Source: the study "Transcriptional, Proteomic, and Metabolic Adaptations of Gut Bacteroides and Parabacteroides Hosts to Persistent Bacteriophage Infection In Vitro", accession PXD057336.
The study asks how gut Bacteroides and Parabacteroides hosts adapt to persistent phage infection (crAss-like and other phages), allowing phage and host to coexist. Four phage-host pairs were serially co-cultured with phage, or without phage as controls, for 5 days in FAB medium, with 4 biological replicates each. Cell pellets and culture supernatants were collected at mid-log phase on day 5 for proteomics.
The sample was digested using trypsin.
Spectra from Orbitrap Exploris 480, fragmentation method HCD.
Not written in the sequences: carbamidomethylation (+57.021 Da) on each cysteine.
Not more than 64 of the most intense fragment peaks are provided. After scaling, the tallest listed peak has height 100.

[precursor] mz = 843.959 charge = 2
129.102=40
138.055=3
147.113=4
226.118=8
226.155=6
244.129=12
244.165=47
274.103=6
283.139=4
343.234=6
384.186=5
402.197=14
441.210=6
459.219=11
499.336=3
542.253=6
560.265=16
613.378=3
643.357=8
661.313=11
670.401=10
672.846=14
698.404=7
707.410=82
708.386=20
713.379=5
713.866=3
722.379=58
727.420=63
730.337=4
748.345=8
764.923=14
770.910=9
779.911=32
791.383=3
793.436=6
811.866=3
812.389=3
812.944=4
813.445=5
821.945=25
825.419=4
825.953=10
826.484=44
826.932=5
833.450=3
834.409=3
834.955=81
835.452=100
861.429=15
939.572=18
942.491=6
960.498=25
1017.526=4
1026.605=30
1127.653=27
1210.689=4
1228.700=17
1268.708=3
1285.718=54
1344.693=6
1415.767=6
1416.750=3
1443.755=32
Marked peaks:
| m/z | ion |
|---|---|
| 147.113 | y(1) +K |
| 244.165 | y(2) +P |
| 343.234 | y(3) +V |
| 499.336 | y(4) +R |
| 613.378 | y(5) +N |
| 670.401 | y(6) +G |
| 727.420 | y(7) +G |
| 826.484 | y(8) +V |
| 939.572 | y(9) +L |
| 1026.605 | y(10) +S |
| 1127.653 | y(11) +T |
| 1228.700 | y(12) +T |
| 1285.718 | y(13) +G |
| 707.410 | y(14)^2 +K |
| 764.923 | y(15)^2 +D |
| 793.436 | y(16)^2 +G |
| 274.103 | b(3) +TGD |
| 402.197 | b(4) +K |
| 459.219 | b(5) +G |
| 560.265 | b(6) +T |
| 661.313 | b(7) +T |
| 748.345 | b(8) +S |
| 861.429 | b(9) +L |
| 960.498 | b(10) +V |
| 1017.526 | b(11) +G |
| 1344.693 | b(14) +GNR |
| 672.846 | b(14)^2 |
| 1443.755 | b(15) +V |
| 722.379 | b(15)^2 |
| 770.910 | b(16)^2 +P |
| 129.102 | y(1)-H2O |
| 226.155 | y(2)-H2O |
| 1210.689 | y(12)-H2O |
| 698.404 | y(14)-H2O^2 |
| 384.186 | b(4)-H2O |
| 441.210 | b(5)-H2O |
| 542.253 | b(6)-H2O |
| 730.337 | b(8)-H2O |
| 942.491 | b(10)-H2O |
| 713.379 | b(15)-H2O^2 |
| 713.866 | b(15)-NH3^2 |
| 1415.767 | a(15) |
| 834.955 | precursor-H2O^2 |
| 835.452 | precursor-NH3^2 |
| 244.129 | internal DK |
Proposed sequence: TGDKGTTSLVGGNRVPK (confidence 0.99)
Molecular formula: C70H123N23O25
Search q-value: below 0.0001
Species: Bacteroides intestinalis
Observed mass: 1685.903 Da